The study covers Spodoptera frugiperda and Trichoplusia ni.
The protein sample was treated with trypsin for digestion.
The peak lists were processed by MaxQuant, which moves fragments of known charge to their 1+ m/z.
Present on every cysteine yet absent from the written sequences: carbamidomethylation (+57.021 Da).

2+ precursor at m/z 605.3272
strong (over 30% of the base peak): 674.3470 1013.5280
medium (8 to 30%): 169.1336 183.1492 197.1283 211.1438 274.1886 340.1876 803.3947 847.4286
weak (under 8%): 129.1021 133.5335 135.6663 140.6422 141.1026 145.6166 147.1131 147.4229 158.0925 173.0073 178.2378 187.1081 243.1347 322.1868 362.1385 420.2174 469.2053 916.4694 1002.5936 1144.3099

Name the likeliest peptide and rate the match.
PVPLEPTSDVR
Assignment confidence: 99%

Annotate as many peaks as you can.
158.0925 -> y1-NH3, 169.1336 -> a2, 183.1492 -> internal PL-CO, 197.1283 -> b2, 211.1438 -> internal PL, 243.1347 -> internal LE, 274.1886 -> y2, 340.1876 -> internal PLE, 674.3470 -> y6, 803.3947 -> y7, 916.4694 -> y8, 1013.5280 -> y9